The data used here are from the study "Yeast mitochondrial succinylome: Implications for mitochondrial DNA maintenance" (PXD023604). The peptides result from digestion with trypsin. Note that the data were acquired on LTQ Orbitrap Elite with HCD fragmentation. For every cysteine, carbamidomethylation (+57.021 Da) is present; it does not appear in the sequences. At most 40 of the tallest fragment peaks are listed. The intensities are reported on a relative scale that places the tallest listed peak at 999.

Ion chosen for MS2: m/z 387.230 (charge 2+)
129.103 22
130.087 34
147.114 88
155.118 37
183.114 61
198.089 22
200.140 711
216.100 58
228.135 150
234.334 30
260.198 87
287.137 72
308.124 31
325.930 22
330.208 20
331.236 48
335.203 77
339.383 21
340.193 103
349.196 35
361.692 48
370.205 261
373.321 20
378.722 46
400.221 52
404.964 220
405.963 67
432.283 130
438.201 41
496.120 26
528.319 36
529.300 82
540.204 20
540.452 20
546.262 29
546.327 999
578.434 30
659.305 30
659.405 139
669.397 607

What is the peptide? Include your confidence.
NINTALK (almost certain, 99%)

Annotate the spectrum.
y1-H2O+ 129.10
y1-NH3+ 130.09
y1+ 147.11
NT-H2O internal 198.09
a2+ 200.14
NT internal 216.10
b2+ 228.14
y2+ 260.20
NTA internal 287.14
y6++ 330.21
y3+ 331.24
prec-NH3++ 378.72
INTA internal 400.22
y4+ 432.28
y5-H2O+ 528.32
y5-NH3+ 529.30
y5+ 546.33
y6+ 659.41

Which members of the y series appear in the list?
y1, y2, y3, y4, y5 and y6.

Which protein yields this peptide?
Potassium-activated aldehyde dehydrogenase, mitochondrial (ALD4, P46367), residues 457 to 463.